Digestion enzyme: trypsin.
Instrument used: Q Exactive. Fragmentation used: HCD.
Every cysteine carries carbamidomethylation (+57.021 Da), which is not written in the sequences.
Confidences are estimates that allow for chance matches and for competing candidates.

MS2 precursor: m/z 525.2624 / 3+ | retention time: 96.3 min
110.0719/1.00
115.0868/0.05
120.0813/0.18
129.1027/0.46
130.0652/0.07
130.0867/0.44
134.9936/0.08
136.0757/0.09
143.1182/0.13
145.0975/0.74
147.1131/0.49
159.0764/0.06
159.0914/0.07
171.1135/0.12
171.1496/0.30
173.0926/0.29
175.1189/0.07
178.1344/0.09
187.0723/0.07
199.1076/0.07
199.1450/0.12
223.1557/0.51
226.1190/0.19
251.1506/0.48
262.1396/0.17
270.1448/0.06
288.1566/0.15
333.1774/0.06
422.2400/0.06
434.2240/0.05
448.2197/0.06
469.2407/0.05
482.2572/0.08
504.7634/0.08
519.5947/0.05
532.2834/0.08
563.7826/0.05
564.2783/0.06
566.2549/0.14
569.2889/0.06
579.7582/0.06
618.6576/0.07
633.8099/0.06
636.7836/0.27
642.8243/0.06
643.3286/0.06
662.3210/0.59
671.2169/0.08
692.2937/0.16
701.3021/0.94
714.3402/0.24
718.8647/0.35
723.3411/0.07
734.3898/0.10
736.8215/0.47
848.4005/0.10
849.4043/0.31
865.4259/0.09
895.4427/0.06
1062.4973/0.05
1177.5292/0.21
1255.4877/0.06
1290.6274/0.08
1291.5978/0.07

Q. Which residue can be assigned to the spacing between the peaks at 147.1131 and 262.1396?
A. The gap equals 115.0265 and corresponds to aspartate (D), which has a residue mass of 115.0269.

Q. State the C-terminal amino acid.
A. Lysine (K)

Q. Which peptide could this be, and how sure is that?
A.
- HLGEELQRYWDK, 99%

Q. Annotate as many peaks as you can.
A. 110.0719: immonium H; 129.1027: y(1)-H2O; 130.0867: y(1)-NH3; 136.0757: immonium Y; 143.1182: internal LG-CO; 147.1131: y(1); 159.0764: internal GE-CO; 159.0914: immonium W; 171.1135: internal LG; 187.0723: internal GE; 223.1557: a(2); 251.1506: b(2); 262.1396: y(2); 448.2197: y(3); 482.2572: b(8)^2; 504.7634: y(7)^2; 563.7826: b(9)^2; 566.2549: b(5); 569.2889: y(8)^2; 633.8099: y(9)^2; 662.3210: y(10)^2; 714.3402: b(11)^2; 718.8647: y(11)^2; 895.4427: y(6)

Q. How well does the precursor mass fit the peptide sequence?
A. Referenced to the computed m/z of 525.2634, the error is -2.0 ppm.